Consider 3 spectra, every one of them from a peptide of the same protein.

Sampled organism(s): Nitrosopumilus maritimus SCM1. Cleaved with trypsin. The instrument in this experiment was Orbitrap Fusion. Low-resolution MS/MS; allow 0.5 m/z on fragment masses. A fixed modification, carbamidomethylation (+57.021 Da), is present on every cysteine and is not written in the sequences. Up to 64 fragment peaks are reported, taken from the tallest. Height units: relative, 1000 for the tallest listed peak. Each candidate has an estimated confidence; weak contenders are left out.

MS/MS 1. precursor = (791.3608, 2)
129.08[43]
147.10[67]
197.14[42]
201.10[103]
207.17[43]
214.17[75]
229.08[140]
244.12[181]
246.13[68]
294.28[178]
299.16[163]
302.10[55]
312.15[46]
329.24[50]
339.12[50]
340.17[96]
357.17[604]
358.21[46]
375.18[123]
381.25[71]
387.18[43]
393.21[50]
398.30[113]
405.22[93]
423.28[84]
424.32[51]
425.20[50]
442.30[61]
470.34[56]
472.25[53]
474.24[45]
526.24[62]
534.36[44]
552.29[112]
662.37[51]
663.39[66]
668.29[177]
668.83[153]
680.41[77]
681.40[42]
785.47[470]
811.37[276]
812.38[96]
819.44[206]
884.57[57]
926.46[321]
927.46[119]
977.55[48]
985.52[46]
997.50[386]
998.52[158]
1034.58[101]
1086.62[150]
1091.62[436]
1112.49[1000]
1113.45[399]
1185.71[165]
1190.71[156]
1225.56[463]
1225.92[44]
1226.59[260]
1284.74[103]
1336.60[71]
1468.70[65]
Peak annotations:
m/z 147.10: y1 +K
m/z 294.28: y2 +F
m/z 423.28: y3 +E
m/z 552.29: y4 +E
m/z 680.41: y5 +Q
m/z 811.37: y6 +M
m/z 926.46: y7 +D
m/z 997.50: y8 +A
m/z 1112.49: y9 +D
m/z 1225.56: y10 +L
m/z 1468.70: y12 +DQ
m/z 229.08: b2 +LD
m/z 357.17: b3 +Q
m/z 470.34: b4 +L
m/z 129.08: y1-H2O
m/z 405.22: y3-H2O
m/z 534.36: y4-H2O
m/z 662.37: y5-H2O
m/z 663.39: y5-NH3
m/z 1336.60: y11-NH3
m/z 668.29: y11-H2O^2+
m/z 339.12: b3-H2O
m/z 340.17: b3-NH3
m/z 201.10: a2
m/z 329.24: a3
m/z 442.30: a4
m/z 358.21: b3 isotope
m/z 681.40: y5 isotope
m/z 812.38: y6 isotope
m/z 927.46: y7 isotope
m/z 998.52: y8 isotope
m/z 1113.45: y9 isotope
Candidate peptides:
  LDQLDADMQEEFK, probability 0.99

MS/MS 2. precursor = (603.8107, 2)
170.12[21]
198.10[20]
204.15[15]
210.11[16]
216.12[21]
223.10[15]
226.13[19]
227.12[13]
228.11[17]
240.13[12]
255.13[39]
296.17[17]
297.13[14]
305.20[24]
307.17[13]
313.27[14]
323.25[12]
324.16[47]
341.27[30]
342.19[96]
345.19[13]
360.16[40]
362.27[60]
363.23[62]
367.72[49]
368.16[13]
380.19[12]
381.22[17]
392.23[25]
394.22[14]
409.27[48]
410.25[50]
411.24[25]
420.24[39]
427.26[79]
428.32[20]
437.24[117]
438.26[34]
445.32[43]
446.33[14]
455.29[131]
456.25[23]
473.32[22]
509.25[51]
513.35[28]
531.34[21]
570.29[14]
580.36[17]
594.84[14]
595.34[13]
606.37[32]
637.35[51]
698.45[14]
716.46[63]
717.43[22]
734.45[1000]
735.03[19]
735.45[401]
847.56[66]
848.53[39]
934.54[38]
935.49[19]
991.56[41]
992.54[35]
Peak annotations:
m/z 305.20: y3 +TGK
m/z 362.27: y4 +G
m/z 509.25: y5 +F
m/z 580.36: y6 +A
m/z 637.35: y7 +G
m/z 734.45: y8 +P
m/z 367.72: y8^2+
m/z 847.56: y9 +I
m/z 934.54: y10 +S
m/z 991.56: y11 +G
m/z 216.12: b3 +GGT
m/z 360.16: b5 +GS
m/z 473.32: b6 +I
m/z 716.46: y8-H2O
m/z 198.10: b3-H2O
m/z 255.13: b4-H2O
m/z 342.19: b5-H2O
m/z 455.29: b6-H2O
m/z 445.32: a6
m/z 848.53: y9 isotope
m/z 935.49: y10 isotope
Candidate peptides:
  GGTGSIPGAFGTGK, probability 0.99

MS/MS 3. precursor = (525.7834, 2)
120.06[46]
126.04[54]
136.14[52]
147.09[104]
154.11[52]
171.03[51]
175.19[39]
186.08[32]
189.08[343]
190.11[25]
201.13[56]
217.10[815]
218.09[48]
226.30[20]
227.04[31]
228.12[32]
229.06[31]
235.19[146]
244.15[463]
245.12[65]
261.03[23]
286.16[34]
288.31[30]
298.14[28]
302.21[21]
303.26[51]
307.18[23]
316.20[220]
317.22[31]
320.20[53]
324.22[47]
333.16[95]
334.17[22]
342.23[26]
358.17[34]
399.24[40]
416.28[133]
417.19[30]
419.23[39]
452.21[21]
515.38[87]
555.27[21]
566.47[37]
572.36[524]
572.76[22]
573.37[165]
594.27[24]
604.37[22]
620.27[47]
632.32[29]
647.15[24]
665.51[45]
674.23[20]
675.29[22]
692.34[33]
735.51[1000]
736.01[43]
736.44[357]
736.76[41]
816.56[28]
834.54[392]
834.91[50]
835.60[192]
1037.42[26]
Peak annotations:
m/z 175.19: y1 +R
m/z 303.26: y2 +Q
m/z 416.28: y3 +L
m/z 515.38: y4 +V
m/z 572.36: y5 +G
m/z 735.51: y6 +Y
m/z 834.54: y7 +V
m/z 217.10: b2 +SE
m/z 316.20: b3 +V
m/z 286.16: y2-NH3
m/z 399.24: y3-NH3
m/z 816.56: y7-H2O
m/z 298.14: b3-H2O
m/z 189.08: a2
m/z 136.14: imm(Y)
m/z 417.19: y3 isotope
Candidate peptides:
  SEVYGVLQR, probability 0.99

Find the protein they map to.
A-type ATP synthase subunit A (atpA, A9A2R0).

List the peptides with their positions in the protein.
GGTGSIPGAFGTGK (227-240), SEVYGVLQR (460-468), LDQLDADMQEEFK (571-583).

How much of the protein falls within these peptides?
That is 36 of 592 residues, so 6%.